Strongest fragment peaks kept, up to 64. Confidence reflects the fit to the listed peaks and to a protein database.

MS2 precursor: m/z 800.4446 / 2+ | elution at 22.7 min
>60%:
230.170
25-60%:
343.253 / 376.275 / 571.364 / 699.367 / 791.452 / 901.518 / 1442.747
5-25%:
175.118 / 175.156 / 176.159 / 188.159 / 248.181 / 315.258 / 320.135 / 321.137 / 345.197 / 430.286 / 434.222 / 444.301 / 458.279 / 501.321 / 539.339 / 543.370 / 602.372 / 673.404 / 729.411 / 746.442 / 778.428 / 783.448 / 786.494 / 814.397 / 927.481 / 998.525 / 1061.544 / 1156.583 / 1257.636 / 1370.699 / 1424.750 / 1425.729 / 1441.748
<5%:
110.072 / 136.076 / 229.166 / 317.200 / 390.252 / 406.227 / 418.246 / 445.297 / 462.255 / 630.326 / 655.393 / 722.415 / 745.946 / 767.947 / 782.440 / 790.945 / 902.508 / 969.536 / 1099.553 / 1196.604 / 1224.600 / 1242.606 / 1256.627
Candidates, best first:
  (tmt)-LTGTAIDC(cam)YK(tmt) 99%
Modifications: a TMT 6/10/11-plex tag on the N-terminus, carbamidomethylation on C8 and a TMT 6/10/11-plex tag on K10
Backbone bonds with an ion: 9 of 9
Protein: Pre-mRNA-splicing factor 38A (PRPF38A, E1C6A8)
Species: Gallus gallus
Order not fixed by the main ion series: none
Peak identities: 230.170 intact tag | 699.367 y3 | 376.275 y1 | 343.253 b1 | 901.518 b7 | 1257.636 y9 | 315.258 a1 | 673.404 b5 | 814.397 y4 | 444.301 b2 | 1156.583 y8 | 927.481 y5 | 602.372 b4 | 786.494 b6 | 998.525 y6 | 539.339 y2 | 1061.544 b8 | 501.321 b3 | 1224.600 b9 | 1099.553 y7 | 136.076 immonium Y | 655.393 b5-H2O

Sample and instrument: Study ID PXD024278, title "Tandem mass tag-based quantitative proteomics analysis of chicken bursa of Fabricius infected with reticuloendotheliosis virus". The sample was prepared from Gallus gallus. Sample conditions: strain: specific-pathogen-free chicken; material: bursa of Fabricius; fraction: 5. Proteolysis: trypsin. Spectra were recorded on Q Exactive Plus using HCD fragmentation.